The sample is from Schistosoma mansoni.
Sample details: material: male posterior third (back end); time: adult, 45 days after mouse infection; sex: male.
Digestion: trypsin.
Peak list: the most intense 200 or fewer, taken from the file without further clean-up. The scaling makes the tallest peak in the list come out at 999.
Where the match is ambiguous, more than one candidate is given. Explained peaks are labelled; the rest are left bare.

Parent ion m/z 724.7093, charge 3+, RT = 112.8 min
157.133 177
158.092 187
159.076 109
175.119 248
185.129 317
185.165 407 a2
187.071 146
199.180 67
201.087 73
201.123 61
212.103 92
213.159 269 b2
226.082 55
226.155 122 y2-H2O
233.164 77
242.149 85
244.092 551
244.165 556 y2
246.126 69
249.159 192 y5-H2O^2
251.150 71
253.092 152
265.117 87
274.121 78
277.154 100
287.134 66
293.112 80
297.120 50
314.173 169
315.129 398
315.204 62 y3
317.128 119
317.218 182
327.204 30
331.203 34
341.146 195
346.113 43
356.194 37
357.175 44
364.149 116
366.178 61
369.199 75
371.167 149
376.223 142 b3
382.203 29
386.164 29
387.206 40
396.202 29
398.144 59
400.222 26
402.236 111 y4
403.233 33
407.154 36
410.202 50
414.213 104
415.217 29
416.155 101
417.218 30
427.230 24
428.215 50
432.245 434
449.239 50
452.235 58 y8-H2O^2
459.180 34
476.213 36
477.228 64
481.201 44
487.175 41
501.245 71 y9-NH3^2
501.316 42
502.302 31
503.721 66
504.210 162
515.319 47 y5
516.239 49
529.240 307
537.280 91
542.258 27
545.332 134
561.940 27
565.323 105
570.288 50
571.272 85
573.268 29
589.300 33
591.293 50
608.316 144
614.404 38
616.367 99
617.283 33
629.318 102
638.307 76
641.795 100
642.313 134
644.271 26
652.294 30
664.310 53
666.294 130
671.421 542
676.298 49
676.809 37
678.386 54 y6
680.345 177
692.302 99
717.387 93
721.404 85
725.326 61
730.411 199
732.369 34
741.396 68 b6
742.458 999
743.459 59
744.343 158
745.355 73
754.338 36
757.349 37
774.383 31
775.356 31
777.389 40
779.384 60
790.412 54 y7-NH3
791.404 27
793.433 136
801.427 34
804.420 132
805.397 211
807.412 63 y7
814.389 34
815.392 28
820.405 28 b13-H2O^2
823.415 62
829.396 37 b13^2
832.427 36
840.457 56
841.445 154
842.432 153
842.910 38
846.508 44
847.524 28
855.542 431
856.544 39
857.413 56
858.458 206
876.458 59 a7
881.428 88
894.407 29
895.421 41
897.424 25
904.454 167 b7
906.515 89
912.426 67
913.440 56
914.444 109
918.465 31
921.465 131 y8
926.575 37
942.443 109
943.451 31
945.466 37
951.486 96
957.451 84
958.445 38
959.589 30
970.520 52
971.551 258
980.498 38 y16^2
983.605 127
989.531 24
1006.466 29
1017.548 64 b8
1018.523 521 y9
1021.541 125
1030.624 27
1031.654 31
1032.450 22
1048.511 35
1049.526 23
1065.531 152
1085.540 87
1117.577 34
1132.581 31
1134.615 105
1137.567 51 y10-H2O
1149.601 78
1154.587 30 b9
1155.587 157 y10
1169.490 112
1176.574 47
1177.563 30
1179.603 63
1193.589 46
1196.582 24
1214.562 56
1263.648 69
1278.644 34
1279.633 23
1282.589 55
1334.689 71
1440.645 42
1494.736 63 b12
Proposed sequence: VIYLHDYIHPNEYISAPK (prob. 0.99)
PTMs: none; Monoisotopic mass: 2171.1051 Da; Precursor mass error: +0.4 ppm; Matched intensity: 18%; Bonds covered: 13 of 17; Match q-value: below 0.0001